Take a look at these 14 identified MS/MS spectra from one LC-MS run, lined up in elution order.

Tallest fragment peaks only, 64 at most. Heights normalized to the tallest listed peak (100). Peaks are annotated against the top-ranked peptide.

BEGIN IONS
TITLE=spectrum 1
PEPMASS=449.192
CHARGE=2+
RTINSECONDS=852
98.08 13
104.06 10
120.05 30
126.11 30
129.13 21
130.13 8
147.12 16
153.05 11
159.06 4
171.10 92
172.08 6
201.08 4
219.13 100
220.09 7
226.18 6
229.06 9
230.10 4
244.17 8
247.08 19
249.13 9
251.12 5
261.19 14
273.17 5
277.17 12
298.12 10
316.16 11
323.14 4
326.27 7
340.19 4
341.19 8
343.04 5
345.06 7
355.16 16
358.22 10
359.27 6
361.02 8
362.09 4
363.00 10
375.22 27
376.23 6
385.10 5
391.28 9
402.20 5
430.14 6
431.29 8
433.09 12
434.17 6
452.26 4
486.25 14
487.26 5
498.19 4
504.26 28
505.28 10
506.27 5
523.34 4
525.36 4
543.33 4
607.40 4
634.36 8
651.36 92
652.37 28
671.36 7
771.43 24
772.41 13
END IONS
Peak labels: y1 (147.12) | y2 (261.19) | y3 (375.22) | y4 (504.26) | y5 (651.36) | y5++ (326.27) | b2 (247.08) | b4 (523.34) | y1-H2O (129.13) | y2-NH3 (244.17) | y3-NH3 (358.22) | y4-H2O (486.25) | y5-NH3 (634.36) | b2-H2O (229.06) | a2 (219.13) | imm. M (104.06) | imm. F (120.05) | y4 iso1 (505.28) | y5 iso1 (652.37)
What it could be: {"DMFENNK": "99%"}
Mods: none
Chemical formula: C37H56N10O14S

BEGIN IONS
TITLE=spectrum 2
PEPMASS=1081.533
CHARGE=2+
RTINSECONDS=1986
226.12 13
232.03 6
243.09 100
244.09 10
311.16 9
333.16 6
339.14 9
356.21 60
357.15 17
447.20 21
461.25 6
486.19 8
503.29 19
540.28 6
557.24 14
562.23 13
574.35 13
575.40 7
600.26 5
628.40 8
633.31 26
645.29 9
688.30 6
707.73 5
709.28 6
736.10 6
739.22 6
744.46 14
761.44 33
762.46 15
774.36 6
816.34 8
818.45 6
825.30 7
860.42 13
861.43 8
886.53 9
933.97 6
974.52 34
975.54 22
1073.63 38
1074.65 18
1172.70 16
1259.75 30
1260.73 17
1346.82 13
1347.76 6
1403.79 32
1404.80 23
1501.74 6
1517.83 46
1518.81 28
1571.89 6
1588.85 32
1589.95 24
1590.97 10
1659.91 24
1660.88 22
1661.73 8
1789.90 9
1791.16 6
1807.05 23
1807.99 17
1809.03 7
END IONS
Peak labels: y3 (333.16) | y4 (447.20) | y5 (562.23) | y6 (633.31) | y7 (761.44) | y8 (860.42) | y9 (974.52) | y10 (1073.63) | y11 (1172.70) | y12 (1259.75) | y13 (1346.82) | y14 (1403.79) | y15 (1517.83) | y16 (1588.85) | y17 (1659.91) | y18 (1807.05) | b2 (243.09) | b3 (356.21) | b4 (503.29) | b5 (574.35) | b6 (645.29) | b8 (816.34) | y7-NH3 (744.46) | y16-NH3 (1571.89) | y18-NH3 (1789.90) | b2-NH3 (226.12) | b3-NH3 (339.14) | b4-NH3 (486.19) | b5-NH3 (557.24) | b6-NH3 (628.40) | b9-NH3 (886.53) | b3 iso1 (357.15) | y7 iso1 (762.46) | y8 iso1 (861.43) | y9 iso1 (975.54) | y10 iso1 (1074.65) | y12 iso1 (1260.73) | y13 iso1 (1347.76) | y14 iso1 (1404.80) | y15 iso1 (1518.81) | y16 iso1 (1589.95) | y17 iso1 (1660.88) | y18 iso1 (1807.99)
What it could be: {"NQIFAANGSSVVNVQADNTGR": "99%"}
Mods: none
Chemical formula: C89H144N30O33

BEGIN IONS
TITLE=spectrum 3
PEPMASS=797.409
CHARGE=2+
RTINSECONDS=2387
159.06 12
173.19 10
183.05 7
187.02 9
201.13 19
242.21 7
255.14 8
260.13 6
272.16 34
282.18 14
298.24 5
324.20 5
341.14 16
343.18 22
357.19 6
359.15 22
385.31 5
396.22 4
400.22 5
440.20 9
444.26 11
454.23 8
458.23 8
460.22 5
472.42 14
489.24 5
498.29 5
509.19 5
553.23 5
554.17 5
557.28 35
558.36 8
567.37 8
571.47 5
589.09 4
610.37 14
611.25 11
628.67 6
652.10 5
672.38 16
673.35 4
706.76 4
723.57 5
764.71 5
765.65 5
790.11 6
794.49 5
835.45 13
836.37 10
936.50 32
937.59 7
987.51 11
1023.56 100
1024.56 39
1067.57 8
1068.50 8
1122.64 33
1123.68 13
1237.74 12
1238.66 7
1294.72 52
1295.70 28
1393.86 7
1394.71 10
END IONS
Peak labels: y2 (272.16) | y3 (343.18) | y4 (444.26) | y5 (557.28) | y6 (672.38) | y7 (835.45) | y8 (936.50) | y9 (1023.56) | y10 (1122.64) | y11 (1237.74) | y12 (1294.72) | y13 (1393.86) | b2 (201.13) | b4 (357.19) | b5 (472.42) | b6 (571.47) | y2-NH3 (255.14) | y11-H2O++ (610.37) | b2-H2O (183.05) | b3-H2O (282.18) | b5-H2O (454.23) | b6-H2O (553.23) | a2 (173.19) | y5 iso1 (558.36) | y6 iso1 (673.35) | y8 iso1 (937.59) | y9 iso1 (1024.56) | y10 iso1 (1123.68) | y11 iso1 (1238.66) | y12 iso1 (1295.70)
What it could be: {"LSVGDVSTYDITAPR": "99%"}
Mods: none
Chemical formula: C69H112N18O25

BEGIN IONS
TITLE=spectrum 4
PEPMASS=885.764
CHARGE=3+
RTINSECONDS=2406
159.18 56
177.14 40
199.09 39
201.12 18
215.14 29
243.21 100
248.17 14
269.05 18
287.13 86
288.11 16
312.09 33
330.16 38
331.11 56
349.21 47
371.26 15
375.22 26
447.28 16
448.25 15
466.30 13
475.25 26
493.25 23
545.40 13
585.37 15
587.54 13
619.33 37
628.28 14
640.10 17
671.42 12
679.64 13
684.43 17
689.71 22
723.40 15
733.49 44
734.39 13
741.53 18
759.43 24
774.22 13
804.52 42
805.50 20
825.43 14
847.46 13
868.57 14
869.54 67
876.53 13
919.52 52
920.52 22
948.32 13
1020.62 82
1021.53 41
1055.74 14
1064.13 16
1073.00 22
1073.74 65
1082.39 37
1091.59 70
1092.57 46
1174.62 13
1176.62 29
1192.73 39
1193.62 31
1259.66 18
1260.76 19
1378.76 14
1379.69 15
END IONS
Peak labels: y2 (248.17) | y3 (349.21) | y6 (619.33) | y7 (733.49) | y8 (804.52) | y9 (919.52) | y10 (1020.62) | y11 (1091.59) | y12 (1192.73) | y13 (1378.76) | y21++ (1082.39) | b2 (243.21) | b3 (330.16) | b4 (493.25) | b8 (847.46) | b11 (1176.62) | y5-NH3 (545.40) | y12-H2O (1174.62) | b4-H2O (475.25) | b6-H2O (671.42) | b12-H2O (1259.66) | b13-H2O++ (723.40) | a2 (215.14) | imm. W (159.18) | y7 iso1 (734.39) | y8 iso1 (805.50) | y9 iso1 (920.52) | y10 iso1 (1021.53) | y11 iso1 (1092.57) | y12 iso1 (1193.62) | y13 iso1 (1379.69)
What it could be: {"LESYPVGTTEVTWTATDANGNVTTK": "99%"}
Mods: none
Chemical formula: C115H179N29O43

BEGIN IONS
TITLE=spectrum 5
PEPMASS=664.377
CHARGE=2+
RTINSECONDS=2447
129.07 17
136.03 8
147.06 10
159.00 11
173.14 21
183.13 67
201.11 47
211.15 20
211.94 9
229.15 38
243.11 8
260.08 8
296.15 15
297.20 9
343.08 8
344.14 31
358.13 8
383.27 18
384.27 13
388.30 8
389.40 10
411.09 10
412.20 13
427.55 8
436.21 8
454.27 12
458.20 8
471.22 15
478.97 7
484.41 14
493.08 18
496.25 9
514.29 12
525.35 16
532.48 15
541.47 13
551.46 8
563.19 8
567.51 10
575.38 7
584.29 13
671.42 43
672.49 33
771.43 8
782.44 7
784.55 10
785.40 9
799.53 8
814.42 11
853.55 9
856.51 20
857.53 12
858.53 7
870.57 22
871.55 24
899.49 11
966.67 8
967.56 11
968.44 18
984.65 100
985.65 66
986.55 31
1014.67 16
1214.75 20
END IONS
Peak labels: y1 (147.06) | y2 (260.08) | y6++ (343.08) | y7 (814.42) | y8 (871.55) | y9 (986.55) | y11 (1214.75) | b2 (229.15) | b5 (514.29) | b8 (870.57) | y1-H2O (129.07) | y8-H2O (853.55) | b2-H2O (211.15) | b5-H2O (496.25) | a2 (201.11)
What it could be: {"IDLDGENIVVIK": "99%"}
Mods: none
Chemical formula: C59H102N14O20

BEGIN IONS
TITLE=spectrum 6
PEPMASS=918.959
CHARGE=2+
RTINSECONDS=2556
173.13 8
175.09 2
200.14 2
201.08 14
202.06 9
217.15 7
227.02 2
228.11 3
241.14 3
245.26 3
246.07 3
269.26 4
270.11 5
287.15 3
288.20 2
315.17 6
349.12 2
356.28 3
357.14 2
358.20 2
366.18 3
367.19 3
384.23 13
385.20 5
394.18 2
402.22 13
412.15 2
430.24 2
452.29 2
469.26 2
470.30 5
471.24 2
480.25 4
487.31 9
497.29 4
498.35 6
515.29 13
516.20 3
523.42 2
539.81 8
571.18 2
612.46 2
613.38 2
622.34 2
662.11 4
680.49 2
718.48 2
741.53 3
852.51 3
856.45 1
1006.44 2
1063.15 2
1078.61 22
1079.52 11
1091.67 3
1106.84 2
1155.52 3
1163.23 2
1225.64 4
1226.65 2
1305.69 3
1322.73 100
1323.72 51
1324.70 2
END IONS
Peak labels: y1 (175.09) | y5 (622.34) | y7 (852.51) | y9 (1078.61) | y9++ (539.81) | y10 (1225.64) | y10++ (613.38) | y11 (1322.73) | y11++ (662.11) | b2 (201.08) | b4 (402.22) | b5 (515.29) | y2-H2O (228.11) | y11-NH3 (1305.69) | b3-H2O (270.11) | b4-H2O (384.23) | b5-H2O (497.29) | b5-NH3 (498.35) | b7-H2O (741.53) | a2 (173.13) | a5 (487.31) | b5 iso1 (516.20) | y9 iso1 (1079.52) | y10 iso1 (1226.65) | y11 iso1 (1323.72)
What it could be: {"SLSNIPFPETENYVAR": "99%"}
Mods: none
Chemical formula: C82H125N21O27

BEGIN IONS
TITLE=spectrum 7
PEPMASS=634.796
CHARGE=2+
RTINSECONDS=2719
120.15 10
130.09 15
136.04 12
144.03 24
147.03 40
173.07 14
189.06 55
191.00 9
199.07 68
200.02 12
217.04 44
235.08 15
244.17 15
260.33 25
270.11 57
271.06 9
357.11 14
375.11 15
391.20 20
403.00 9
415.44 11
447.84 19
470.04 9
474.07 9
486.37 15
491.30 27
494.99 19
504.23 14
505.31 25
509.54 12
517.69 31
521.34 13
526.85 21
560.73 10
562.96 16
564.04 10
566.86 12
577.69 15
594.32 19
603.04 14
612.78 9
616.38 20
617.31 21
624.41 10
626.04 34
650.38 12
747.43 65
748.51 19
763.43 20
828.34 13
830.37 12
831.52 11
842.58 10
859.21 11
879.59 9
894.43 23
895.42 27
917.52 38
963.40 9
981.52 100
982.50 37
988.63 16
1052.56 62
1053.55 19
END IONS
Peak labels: y1 (147.03) | y2 (260.33) | y3 (391.20) | y4 (505.31) | y6 (747.43) | y7 (894.43) | y7++ (447.84) | y8 (981.52) | y8++ (491.30) | y9 (1052.56) | y9++ (526.85) | b2 (217.04) | b4 (375.11) | y1-NH3 (130.09) | y5-H2O (616.38) | b2-H2O (199.07) | b3-H2O (270.11) | b4-H2O (357.11) | b5-H2O (504.23) | a2 (189.06) | b6-H2O or y5-NH3 (617.31) | precursor-H2O++ (626.04) | y6 iso1 (748.51) | y8 iso1 (982.50) | y9 iso1 (1053.55)
What it could be: {"DTASM[+15.9949]LENMLK": "95%"}
Mods: oxidation on M5
Chemical formula: C51H89N13O20S2

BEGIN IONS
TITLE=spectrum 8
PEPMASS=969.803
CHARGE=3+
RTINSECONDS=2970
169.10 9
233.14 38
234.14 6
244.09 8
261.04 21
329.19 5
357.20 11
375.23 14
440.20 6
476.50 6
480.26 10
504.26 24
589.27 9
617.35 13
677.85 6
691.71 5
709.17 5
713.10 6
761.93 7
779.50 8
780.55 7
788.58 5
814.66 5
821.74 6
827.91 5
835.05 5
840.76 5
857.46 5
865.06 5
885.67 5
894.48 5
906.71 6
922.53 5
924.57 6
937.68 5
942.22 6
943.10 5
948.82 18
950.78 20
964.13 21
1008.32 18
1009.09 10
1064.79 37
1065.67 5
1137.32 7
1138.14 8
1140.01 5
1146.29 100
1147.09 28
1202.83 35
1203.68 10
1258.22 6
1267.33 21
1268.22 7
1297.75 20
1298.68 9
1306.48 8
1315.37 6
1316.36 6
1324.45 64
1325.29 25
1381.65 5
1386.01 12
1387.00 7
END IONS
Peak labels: y4 (480.26) | y8 (922.53) | y11 (1297.75) | y14++ (814.66) | y17++ (950.78) | y19++ (1064.79) | y20++ (1146.29) | y21++ (1202.83) | y22++ (1267.33) | y23++ (1324.45) | b2 (261.04) | b3 (375.23) | b4 (504.26) | b5 (617.35) | b12 (1381.65) | y22-H2O++ (1258.22) | y23-H2O++ (1315.37) | b3-H2O (357.20) | a2 (233.14) | a5 (589.27) | y18++ or b8 (1008.32) | precursor-H2O+++ (964.13) | y11 iso1 (1298.68)
What it could be: {"M[+15.9949]INEIYLDNSATTKPYDDVVEYVAK": "99%"}
Mods: oxidation on M1
Chemical formula: C129H199N29O45S

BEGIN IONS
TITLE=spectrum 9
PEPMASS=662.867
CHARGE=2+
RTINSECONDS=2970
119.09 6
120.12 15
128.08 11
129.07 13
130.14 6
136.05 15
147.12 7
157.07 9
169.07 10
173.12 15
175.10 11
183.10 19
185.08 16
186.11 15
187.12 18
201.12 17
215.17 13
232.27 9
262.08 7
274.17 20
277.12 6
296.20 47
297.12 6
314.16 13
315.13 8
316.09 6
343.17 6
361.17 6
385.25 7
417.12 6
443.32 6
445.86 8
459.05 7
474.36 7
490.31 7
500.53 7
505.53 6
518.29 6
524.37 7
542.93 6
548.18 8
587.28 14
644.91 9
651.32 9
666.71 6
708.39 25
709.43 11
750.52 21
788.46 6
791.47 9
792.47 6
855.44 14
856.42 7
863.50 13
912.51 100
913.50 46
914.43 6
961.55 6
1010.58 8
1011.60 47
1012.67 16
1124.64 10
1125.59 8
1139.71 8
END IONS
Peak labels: y1 (175.10) | y2 (274.17) | y5 (651.32) | y6 (708.39) | y7 (855.44) | y8 (912.51) | y9 (1011.60) | y10 (1124.64) | b2 (201.12) | b3 (314.16) | y1-H2O (157.07) | b2-H2O (183.10) | b3-H2O (296.20) | a2 (173.12) | imm. F (120.12) | y6 iso1 (709.43) | y7 iso1 (856.42) | y8 iso1 (913.50) | y9 iso1 (1012.67) | y10 iso1 (1125.59)
What it could be: {"VTLVGFGTFEVR": "99%"}
Mods: none
Chemical formula: C62H97N15O17

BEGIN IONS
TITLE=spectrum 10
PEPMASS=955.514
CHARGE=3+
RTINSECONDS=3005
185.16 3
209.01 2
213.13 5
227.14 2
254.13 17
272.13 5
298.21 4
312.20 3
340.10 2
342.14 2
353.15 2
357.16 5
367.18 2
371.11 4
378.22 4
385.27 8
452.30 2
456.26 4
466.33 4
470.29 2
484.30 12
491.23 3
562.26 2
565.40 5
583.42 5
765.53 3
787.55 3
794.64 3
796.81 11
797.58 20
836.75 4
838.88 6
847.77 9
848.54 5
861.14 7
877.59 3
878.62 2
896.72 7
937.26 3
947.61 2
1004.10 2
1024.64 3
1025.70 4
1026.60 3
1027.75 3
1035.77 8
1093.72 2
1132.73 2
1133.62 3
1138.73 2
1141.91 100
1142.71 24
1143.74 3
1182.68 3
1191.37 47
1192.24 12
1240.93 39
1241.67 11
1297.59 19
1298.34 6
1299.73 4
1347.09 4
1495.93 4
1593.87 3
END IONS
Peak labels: y11 (1299.73) | y13 (1495.93) | y15++ (861.14) | y16++ (896.72) | y18++ (1035.77) | y20++ (1141.91) | y21++ (1191.37) | y22++ (1240.93) | y23++ (1297.59) | b3 (272.13) | b4 (385.27) | b5 (484.30) | b6 (583.42) | b12 (1241.67) | b19++ (1004.10) | b3-H2O (254.13) | b4-H2O (367.18) | b5-H2O (466.33) | b6-H2O (565.40)
What it could be: {"ATVIVVPDYDAPKPVPSQELLNEIEK": "90%"}
Mods: none
Chemical formula: C130H210N30O42

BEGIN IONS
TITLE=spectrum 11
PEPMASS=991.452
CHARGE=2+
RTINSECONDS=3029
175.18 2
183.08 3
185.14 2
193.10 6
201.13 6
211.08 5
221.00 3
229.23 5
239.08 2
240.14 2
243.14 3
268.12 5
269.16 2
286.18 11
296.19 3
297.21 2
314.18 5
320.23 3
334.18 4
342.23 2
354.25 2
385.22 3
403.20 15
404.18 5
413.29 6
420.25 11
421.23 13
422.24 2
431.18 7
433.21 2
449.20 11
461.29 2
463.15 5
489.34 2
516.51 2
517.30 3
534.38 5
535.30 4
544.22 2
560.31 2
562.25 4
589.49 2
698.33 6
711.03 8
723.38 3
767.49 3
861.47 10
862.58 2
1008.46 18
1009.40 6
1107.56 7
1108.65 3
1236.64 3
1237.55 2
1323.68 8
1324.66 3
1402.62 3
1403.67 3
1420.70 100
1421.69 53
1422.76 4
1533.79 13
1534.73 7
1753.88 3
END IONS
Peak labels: y1 (175.18) | y3 (420.25) | y4 (535.30) | y5 (698.33) | y6 (861.47) | y7 (1008.46) | y8 (1107.56) | y9 (1236.64) | y10 (1323.68) | y11 (1420.70) | y11++ (711.03) | y12 (1533.79) | y12++ (767.49) | y14 (1753.88) | b2 (229.23) | b3 (286.18) | b4 (449.20) | b5 (562.25) | y3-NH3 (403.20) | y4-H2O (517.30) | y11-H2O (1402.62) | y11-NH3 (1403.67) | b2-H2O (211.08) | b3-H2O (268.12) | b4-H2O (431.18) | b5-H2O (544.22) | a2 (201.13) | a4 (421.23) | a5 (534.38) | y3-NH3 iso1 (404.18) | y6 iso1 (862.58) | y7 iso1 (1009.40) | y8 iso1 (1108.65) | y9 iso1 (1237.55) | y10 iso1 (1324.66) | y11 iso1 (1421.69)
What it could be: {"EVGYLPSEVFYYDNMR": "99%"}
Mods: none
Chemical formula: C91H128N20O28S

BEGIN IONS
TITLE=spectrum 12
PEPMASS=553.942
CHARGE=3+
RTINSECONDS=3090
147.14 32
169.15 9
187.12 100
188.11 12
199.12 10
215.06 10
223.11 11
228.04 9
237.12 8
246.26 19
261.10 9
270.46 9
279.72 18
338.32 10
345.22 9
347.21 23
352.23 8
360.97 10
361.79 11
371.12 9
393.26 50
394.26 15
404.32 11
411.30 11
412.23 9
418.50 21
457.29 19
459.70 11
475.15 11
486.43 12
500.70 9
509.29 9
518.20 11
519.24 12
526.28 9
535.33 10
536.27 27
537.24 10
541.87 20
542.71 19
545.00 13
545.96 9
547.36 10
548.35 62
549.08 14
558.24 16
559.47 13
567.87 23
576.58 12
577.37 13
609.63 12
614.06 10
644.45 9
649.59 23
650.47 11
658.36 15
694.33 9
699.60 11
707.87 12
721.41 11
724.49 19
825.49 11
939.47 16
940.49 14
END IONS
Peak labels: y1 (147.14) | y2 (246.26) | y3 (345.22) | y6 (724.49) | y7 (825.49) | y8 (939.47) | b3 (457.29) | b4 (558.24) | b4++ (279.72) | b5 (721.41) | b6++ (418.50) | b8++ (526.28) | b10++ (658.36) | b11++ (707.87) | precursor-H2O+++ (548.35)
What it could be: {"YRHTYNTDTYVVK": "99%"}
Mods: none
Chemical formula: C75H110N20O23

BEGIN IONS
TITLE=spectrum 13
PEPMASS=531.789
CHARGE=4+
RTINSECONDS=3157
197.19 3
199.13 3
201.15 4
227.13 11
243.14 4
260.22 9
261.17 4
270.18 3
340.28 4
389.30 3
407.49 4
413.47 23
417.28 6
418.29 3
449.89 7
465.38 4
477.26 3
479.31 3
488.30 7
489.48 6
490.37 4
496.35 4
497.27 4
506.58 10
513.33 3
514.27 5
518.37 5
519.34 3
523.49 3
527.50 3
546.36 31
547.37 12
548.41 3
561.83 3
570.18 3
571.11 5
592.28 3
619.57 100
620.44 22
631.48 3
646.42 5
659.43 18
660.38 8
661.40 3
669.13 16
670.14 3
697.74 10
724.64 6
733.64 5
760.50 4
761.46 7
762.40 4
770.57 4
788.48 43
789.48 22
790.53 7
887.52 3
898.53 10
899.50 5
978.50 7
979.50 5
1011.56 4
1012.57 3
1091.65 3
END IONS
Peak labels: y2 (260.22) | y4 (488.30) | y6 (646.42) | y7 (761.46) | y8 (898.53) | y9 (1011.56) | y9++ (506.58) | y11++ (619.57) | y11+++ (413.47) | y12++ (669.13) | b2 (270.18) | b3 (417.28) | b4 (546.36) | b5 (659.43) | b6 (788.48) | b7 (887.52) | b4 iso1 (547.37) | b5 iso1 (660.38) | y7 iso1 (762.40) | b6 iso1 (789.48) | y8 iso1 (899.50) | y9 iso1 (1012.57)
What it could be: {"RLFELEVPEIHDGTVEIK": "99%"}
Mods: none
Chemical formula: C96H154N24O30

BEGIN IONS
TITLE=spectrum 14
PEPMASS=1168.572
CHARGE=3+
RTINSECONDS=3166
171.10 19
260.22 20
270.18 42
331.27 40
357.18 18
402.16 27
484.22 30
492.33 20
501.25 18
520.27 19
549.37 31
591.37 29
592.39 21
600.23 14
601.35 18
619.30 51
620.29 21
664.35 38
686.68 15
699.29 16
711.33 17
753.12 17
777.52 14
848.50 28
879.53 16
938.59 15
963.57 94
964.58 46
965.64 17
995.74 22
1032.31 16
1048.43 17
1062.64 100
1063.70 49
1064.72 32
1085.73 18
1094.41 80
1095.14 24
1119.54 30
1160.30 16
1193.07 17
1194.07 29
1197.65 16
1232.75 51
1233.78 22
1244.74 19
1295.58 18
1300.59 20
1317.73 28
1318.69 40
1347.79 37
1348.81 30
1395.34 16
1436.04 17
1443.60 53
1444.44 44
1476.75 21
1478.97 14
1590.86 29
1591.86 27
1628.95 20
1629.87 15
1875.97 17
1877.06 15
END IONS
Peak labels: y2 (260.22) | y3 (331.27) | y4 (402.16) | y5 (549.37) | y6 (664.35) | y7 (777.52) | y8 (848.50) | y9 (963.57) | y10 (1062.64) | y12 (1232.75) | y13 (1347.79) | y14 (1476.75) | y15 (1590.86) | y18 (1875.97) | y18++ (938.59) | y21++ (1094.41) | y23++ (1193.07) | y28++ (1443.60) | b2 (171.10) | b3 (270.18) | b6 (619.30) | b11 (1119.54) | b13 (1317.73) | b16 (1628.95) | b6-H2O (601.35) | b13-NH3 (1300.59) | a6 (591.37) | b6 iso1 (620.29) | y9 iso1 (964.58) | y10 iso1 (1063.70) | y12 iso1 (1233.78) | y13 iso1 (1348.81) | y15 iso1 (1591.86) | b16 iso1 (1629.87) | y18 iso1 (1877.06)
What it could be: {"GIVYGEPNSDSPTPTIGDINEDGLVDALDFAALK": "99%"}
Mods: none
Chemical formula: C154H239N37O56

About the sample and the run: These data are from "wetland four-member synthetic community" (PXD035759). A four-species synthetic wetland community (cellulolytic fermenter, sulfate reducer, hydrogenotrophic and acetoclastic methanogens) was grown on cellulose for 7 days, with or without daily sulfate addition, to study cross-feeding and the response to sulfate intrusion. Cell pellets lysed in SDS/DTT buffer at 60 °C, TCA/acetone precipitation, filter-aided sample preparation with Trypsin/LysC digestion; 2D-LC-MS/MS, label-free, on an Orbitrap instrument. Sample details: organism: Ruminiclostridium cellulolyticum + Desulfovibrio vulgaris + Methanospirillum hungatei + Methanosaeta concilii; strain: H10 + Hildenborough + JF-1 + GP6; material: cells (quad-culture cell pellet); medium: modified VM medium with 10 g/L cellulose. Enzymatic digestion was performed using trypsin. These are HCD spectra acquired on LTQ Orbitrap Elite. Fragment masses are of low resolution, good to about 0.5 m/z.